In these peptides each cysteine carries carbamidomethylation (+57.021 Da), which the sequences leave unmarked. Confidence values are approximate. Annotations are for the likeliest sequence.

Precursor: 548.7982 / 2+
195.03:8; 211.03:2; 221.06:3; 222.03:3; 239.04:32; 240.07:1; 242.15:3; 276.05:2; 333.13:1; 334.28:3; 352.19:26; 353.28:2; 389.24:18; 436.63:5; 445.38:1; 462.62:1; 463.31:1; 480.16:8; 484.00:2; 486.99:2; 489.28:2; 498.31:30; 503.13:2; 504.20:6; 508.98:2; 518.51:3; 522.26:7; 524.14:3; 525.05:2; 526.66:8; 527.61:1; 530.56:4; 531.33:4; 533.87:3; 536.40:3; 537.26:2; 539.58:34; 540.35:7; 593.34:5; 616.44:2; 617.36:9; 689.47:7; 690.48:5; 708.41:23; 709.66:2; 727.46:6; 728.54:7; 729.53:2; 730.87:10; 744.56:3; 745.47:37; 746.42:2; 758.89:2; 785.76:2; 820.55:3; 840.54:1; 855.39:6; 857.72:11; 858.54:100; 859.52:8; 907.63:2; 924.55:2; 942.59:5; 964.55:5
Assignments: 242.15 y2 +SK[Label:13C(6)15N(2)], 389.24 y3 +F, 504.20 y4 +D, 617.36 y5 +L, 745.47 y6 +Q, 858.54 y7 +I, 498.31 y8^2 +H, 239.04 b2 +TH, 352.19 b3 +I, 480.16 b4 +Q, 593.34 b5 +L, 708.41 b6 +D, 855.39 b7 +F, 942.59 b8 +S, 727.46 y6-H2O, 221.06 b2-H2O, 334.28 b3-H2O, 539.58 p-H2O^2, 353.28 b3+i, 746.42 y6+i, 859.52 y7+i
Sequence: THIQLDFSK[Label:13C(6)15N(2)]
Probability correct: 99%
Calculated mass: 1095.5804 Da
Precursor mass error: +1.3 ppm
Explained intensity: 72%
Bonds covered: 8 of 8
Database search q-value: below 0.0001
From protein: Glucose-6-phosphate isomerase (pgi, A6QFH3)
Residues: 2-10
Measured neutral mass: 1095.582 Da
Stretches of unproven order: none

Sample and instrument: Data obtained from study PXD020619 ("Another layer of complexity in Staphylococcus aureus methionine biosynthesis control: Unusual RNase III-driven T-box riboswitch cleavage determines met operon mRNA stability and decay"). This sample is of Staphylococcus aureus subsp. aureus str. Newman origin. Digest: trypsin. Fragmented by CID. The fragment scans are low resolution (about ±0.5 m/z).